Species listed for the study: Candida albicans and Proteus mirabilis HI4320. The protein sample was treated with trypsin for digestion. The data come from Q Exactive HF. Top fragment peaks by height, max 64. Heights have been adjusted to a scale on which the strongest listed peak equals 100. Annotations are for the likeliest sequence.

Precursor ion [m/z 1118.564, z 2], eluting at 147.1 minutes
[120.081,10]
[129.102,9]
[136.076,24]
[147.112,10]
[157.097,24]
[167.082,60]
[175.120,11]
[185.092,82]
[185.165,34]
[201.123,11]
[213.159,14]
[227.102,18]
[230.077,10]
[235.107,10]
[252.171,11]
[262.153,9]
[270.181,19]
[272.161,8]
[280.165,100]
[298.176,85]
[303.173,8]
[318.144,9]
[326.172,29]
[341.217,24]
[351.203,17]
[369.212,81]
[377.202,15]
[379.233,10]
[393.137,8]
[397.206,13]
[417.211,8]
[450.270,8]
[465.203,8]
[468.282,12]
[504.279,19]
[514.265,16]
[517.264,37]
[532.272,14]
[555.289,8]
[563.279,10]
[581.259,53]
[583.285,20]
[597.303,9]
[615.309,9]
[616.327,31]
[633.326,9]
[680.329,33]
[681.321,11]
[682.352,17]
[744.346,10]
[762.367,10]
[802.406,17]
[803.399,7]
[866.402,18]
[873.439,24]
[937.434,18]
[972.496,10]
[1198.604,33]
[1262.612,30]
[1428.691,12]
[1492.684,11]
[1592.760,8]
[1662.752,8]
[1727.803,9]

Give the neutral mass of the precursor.
2235.113 Da, from (m/z − 1.00728) × 2.

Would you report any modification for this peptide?
Yes, the peptide is modified: oxidation on M17.

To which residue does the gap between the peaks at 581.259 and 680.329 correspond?
The interval measures 99.070 and matches valine (V), residue mass 99.068.

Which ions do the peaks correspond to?
147.112 = y1 +K; 377.202 = y3 +TE; 581.259 = y5 +GM[Oxidation]; 680.329 = y6 +V; 866.402 = y7 +W; 937.434 = y8 +A; 583.285 = y10²⁺ +EV; 1262.612 = y11 +P; 1492.684 = y13 +TE; 213.159 = b2 +VI; 129.102 = y1-H2O; 517.264 = y5-CH4SO; 616.327 = y6-CH4SO; 802.406 = y7-CH4SO; 873.439 = y8-CH4SO; 1198.604 = y11-CH4SO; 1428.691 = y13-CH4SO; 379.233 = b4-H2O; 185.165 = a2; 272.161 = SIA internal; 280.165 = IPS-H2O internal; 298.176 = IPS internal; 326.172 = PEV internal; 369.212 = PSIA internal; 397.206 = PEVA internal; 532.272 = PSIAY internal; 633.326 = PSIAYT internal; 682.352 = PEVAWV internal; 136.076 = imm Y

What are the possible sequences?
VIPSIAYTEPEVAWVGM[Oxidation]TEK
Estimated probability: 90%
Also possible: VIPSAIYTEPEVAWVGM[Oxidation]TEK, probability 10%
The order of two neighbouring residues is in doubt.

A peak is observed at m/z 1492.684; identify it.
What appears at m/z 1492.684 is y13, namely the last 13 residues (TEPEVAWVGMTEK), charge 1+.

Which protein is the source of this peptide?
Dihydrolipoyl dehydrogenase (lpdA, B4F0Y6, Proteus mirabilis), residues 346 to 365.